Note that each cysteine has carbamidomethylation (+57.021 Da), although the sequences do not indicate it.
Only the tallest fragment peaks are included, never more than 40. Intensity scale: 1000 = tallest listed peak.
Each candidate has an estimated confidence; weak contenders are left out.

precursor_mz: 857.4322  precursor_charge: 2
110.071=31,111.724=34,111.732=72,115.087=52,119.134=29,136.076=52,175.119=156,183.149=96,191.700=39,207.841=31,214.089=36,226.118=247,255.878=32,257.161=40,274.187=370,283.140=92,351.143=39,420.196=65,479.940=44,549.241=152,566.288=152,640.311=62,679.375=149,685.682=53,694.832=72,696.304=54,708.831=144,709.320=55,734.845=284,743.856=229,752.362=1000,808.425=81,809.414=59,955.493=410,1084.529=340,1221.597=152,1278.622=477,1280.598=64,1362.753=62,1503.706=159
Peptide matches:
  PLPQGHEFELYEVR (confidence 0.99)
Elemental formula: C79H116N20O23; Monoisotopic mass: 1712.8522 Da; Explained intensity: 79%; Taxon: Homo sapiens; Measured neutral mass: 1712.850 Da
Ion assignments: y1 at 175.119 | y2 at 274.187 | y4 at 566.288 | y5 at 679.375 | y6 at 808.425 | y7 at 955.493 | y8 at 1084.529 | y9 at 1221.597 | y10 at 1278.622 | y12 at 1503.706 | y12++ at 752.362 | y2-NH3 at 257.161 | y11-H2O++ at 694.832 | y12-NH3++ at 743.856 | a2 at 183.149 | PQ internal at 226.118 | PQG internal at 283.140 | PQGH internal at 420.196 | PQGHE internal at 549.241 | PQGHEF internal at 696.304 | H immonium at 110.071 | Y immonium at 136.076

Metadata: Taxon: Homo sapiens. Fragmentation method: HCD.